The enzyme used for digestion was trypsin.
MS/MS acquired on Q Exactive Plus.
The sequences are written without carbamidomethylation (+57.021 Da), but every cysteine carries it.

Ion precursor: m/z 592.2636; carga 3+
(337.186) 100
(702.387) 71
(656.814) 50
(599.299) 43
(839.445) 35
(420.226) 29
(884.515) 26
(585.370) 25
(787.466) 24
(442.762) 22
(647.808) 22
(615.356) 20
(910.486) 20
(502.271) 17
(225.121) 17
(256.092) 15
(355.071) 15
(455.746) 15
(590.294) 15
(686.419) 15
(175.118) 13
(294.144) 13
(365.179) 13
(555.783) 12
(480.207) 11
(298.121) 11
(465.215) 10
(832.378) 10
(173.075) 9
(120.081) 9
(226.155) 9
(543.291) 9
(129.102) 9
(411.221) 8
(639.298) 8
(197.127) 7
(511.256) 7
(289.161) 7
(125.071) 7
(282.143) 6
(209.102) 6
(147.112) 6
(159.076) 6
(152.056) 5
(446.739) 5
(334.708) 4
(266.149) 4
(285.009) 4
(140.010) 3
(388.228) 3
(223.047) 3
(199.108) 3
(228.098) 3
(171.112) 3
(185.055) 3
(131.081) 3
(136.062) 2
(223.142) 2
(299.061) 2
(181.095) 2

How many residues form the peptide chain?
The peptide is 16 residues long.

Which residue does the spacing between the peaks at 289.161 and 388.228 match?
The step is 99.067; valine (V) has residue mass 99.068 and matches it.

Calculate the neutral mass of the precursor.
Using (m/z − 1.00728) × 3, the mass is 1773.769 Da.

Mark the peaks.
  175.118 y1
  289.161 y2
  388.228 y3
  502.271 y4
  615.356 y5
  702.387 y6
  839.445 y7
  420.226 y7 2+
  910.486 y8
  455.746 y8 2+
  555.783 y10 2+
  599.299 y11 2+
  656.814 y12 2+
  832.378 y15 2+
  225.121 b2
  411.221 y7-H2O 2+
  446.739 y8-H2O 2+
  511.256 y9-H2O 2+
  590.294 y11-H2O 2+
  647.808 y12-H2O 2+
  294.144 b3-H3PO4
  365.179 b4-H3PO4
  480.207 b5-H3PO4
  197.127 a2
  131.081 int(SA-CO)
  159.076 int(SA)
  209.102 int(AH)

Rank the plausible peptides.
[Gln->pyro-Glu]-QLS[Phospho]ADSAEAHSLNVNR
Conf.: 0.95

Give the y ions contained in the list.
y1, y2, y3, y4, y5, y6, y7, y8, y10, y11, y12 and y15.

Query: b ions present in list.
b2.

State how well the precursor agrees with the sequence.
Taking 592.2634 as the calculated m/z, the error equals +0.4 ppm.